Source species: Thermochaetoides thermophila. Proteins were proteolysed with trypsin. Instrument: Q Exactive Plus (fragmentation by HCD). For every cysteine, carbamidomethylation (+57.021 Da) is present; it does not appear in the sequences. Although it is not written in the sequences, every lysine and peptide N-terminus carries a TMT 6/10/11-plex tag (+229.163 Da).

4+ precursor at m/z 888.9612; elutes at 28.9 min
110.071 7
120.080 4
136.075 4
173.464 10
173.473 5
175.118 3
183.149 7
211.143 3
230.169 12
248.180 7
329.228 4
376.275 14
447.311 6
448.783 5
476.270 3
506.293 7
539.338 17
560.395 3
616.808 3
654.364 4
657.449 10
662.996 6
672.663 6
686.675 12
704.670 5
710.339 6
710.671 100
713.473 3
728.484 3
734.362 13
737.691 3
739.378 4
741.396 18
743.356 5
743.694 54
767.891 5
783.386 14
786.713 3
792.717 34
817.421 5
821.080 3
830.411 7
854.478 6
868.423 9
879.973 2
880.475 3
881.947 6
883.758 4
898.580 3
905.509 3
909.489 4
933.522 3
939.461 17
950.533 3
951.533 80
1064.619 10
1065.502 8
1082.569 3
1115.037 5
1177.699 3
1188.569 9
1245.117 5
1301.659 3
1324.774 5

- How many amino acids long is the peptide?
  25 residues.

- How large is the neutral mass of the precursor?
  Take the m/z, subtract 1.00728, multiply what remains by 4, and you get 3551.816 Da.

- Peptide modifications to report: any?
  Negative.

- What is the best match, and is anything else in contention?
  PKPDDYSSEGVEDHDVFLLPISDYK [secure, 99%]

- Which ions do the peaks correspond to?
  immonium H: 110.07
immonium F: 120.08
immonium Y: 136.08
int LP-CO: 183.15
int LP: 211.14
tag ion: 230.17
y1: 376.28
b4^2+: 448.78
y6^2+: 476.27
b5^2+: 506.29
y2: 539.34
y3: 654.36
b15^3+: 710.67
b9^2+: 739.38
y4: 741.40
b16^3+: 743.69
b10^2+: 767.89
b17^3+: 792.72
b11^2+: 817.42
b18^3+: 830.41
y5: 854.48
b12^2+: 881.95
y6-H2O: 933.52
b13^2+: 939.46
y6: 951.53
y7: 1064.62
b15^2+: 1065.50
b16^2+: 1115.04
y8: 1177.70
b17^2+: 1188.57
b18^2+: 1245.12
b19^2+: 1301.66
y9: 1324.77

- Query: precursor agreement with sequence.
  The m/z should be 888.9643 in theory, so the error is -3.5 ppm.

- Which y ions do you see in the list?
  y1, y2, y3, y4, y5, y6, y7, y8 and y9.